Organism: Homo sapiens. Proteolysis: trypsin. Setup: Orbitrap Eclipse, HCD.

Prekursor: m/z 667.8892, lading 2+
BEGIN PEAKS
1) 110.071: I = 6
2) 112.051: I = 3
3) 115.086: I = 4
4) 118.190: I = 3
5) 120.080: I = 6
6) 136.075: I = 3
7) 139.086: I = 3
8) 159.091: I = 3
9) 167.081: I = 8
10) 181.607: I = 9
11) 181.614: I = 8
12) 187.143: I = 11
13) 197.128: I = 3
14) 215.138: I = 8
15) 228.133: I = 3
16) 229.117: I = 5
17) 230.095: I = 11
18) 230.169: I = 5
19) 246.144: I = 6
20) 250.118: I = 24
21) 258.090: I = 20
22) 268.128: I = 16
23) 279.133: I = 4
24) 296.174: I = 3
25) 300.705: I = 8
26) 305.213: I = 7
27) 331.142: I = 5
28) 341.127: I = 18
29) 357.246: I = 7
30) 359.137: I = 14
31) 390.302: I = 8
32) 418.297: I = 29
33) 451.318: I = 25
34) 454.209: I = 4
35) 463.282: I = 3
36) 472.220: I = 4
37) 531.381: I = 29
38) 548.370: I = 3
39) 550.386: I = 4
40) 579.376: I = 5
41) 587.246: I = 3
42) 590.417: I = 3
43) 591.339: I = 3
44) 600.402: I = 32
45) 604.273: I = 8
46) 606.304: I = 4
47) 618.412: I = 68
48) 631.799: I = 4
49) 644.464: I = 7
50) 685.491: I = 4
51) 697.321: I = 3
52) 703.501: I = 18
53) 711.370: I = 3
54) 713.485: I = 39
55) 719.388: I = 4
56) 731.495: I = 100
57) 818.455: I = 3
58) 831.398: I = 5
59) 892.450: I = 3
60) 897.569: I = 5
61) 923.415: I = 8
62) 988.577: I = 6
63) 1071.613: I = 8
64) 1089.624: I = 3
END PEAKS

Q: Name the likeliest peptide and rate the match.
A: [TMTpro]-LLSLPC[Carbamidomethyl]TLN [0.90]

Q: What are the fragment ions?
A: 246.144 -> y_2, 604.273 -> y_5, 418.297 -> b_1, 531.381 -> b_2, 618.412 -> b_3, 731.495 -> b_4, 988.577 -> b_6, 1089.624 -> b_7, 228.133 -> y_2-H2O, 229.117 -> y_2-NH3, 587.246 -> y_5-NH3, 600.402 -> b_3-H2O, 713.485 -> b_4-H2O, 1071.613 -> b_7-H2O, 390.302 -> a_1, 590.417 -> a_3, 703.501 -> a_4, 187.143 -> TL-CO internal, 197.128 -> TL-H2O internal, 215.138 -> TL internal, 230.095 -> PC[Carbamidomethyl]-CO internal, 258.090 -> PC[Carbamidomethyl] internal, 341.127 -> PC[Carbamidomethyl]T-H2O internal, 359.137 -> PC[Carbamidomethyl]T internal, 472.220 -> LPC[Carbamidomethyl]T internal, 305.213 -> whole tag